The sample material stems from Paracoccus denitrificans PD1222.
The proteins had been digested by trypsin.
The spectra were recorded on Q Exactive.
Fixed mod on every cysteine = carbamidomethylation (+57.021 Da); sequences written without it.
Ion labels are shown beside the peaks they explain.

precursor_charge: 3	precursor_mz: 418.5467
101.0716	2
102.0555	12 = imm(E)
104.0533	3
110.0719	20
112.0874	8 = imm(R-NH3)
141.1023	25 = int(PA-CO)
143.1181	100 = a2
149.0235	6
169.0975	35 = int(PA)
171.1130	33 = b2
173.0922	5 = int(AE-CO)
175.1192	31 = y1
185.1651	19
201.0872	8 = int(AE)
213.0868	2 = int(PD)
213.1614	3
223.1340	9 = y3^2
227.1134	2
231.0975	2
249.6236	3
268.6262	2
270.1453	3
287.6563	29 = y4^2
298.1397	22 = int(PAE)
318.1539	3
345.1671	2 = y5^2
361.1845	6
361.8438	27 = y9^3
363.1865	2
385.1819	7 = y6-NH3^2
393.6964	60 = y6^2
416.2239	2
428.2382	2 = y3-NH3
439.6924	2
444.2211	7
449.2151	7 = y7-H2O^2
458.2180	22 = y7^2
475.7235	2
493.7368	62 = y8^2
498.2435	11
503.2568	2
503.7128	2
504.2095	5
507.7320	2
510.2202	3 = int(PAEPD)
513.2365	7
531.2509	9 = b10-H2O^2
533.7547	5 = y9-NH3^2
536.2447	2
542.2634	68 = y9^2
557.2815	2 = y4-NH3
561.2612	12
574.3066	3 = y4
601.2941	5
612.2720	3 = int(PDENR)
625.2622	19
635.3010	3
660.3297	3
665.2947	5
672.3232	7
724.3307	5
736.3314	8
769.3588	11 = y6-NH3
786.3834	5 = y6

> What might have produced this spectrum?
{"AVPAEPDENRR": 0.99}
Apparently also in the isolation window: SRAESIEEMHHADR [z=4] - y3 361.1845, b4 444.2211, y4 498.2435, y5 635.3010